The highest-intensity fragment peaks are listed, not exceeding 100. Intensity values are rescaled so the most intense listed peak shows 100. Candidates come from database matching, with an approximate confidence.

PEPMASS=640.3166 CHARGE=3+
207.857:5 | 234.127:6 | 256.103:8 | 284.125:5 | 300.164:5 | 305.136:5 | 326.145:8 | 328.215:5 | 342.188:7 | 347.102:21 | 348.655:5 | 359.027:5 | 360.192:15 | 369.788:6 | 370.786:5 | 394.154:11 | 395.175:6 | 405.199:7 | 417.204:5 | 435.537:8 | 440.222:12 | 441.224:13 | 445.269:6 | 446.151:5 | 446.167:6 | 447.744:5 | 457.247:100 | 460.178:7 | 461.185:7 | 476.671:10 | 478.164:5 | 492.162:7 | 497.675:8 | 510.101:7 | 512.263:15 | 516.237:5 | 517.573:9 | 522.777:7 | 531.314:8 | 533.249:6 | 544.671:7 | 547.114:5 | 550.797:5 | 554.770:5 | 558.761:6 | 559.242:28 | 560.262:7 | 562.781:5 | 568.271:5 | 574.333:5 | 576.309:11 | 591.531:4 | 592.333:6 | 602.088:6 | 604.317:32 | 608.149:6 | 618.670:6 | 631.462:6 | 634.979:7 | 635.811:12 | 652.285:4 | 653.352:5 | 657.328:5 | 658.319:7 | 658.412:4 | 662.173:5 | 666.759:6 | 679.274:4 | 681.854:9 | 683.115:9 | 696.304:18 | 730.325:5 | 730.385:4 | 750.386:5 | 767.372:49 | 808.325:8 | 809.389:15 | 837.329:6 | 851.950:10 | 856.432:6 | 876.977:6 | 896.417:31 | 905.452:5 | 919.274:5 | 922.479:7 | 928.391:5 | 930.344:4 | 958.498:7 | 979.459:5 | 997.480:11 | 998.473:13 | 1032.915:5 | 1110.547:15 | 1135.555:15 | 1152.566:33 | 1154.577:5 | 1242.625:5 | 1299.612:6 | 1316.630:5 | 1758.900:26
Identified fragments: 342.188 [y3-H2O], 347.102 [b3], 348.655 [b6++], 360.192 [y3], 394.154 [int(TEY)], 405.199 [b7++], 440.222 [y4-NH3], 457.247 [y4], 460.178 [b4], 512.263 [b9++], 559.242 [b5], 604.317 [y5], 658.319 [b11++], 696.304 [b6], 730.385 [y12++], 767.372 [y6], 809.389 [b7], 896.417 [y7], 922.479 [b8], 979.459 [y8-H2O], 997.480 [y8], 1110.547 [y9], 1152.566 [b10], 1758.900 [y15]
Rank 1: C(+57.02)GELVHLLTEYFPGQR (99%)
Precursor error: -6.6 ppm
Explained intensity: 50%
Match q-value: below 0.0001
From protein: NLR family pyrin domain containing 8 (NLRP8, E1BL33)
Position in protein: 83-98
Measured neutral mass: 1917.928 Da

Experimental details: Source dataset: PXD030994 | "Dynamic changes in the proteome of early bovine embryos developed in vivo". Sample organism: Bos taurus. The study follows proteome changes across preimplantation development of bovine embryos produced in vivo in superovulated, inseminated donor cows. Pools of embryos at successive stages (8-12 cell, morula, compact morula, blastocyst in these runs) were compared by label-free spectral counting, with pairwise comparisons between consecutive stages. Recorded for this sample: strain: Holstein (donor dams); material: pooled embryos; setting: developed in vivo; time: 8-12 cell stage. The sample was digested using trypsin. Acquired on timsTOF Pro.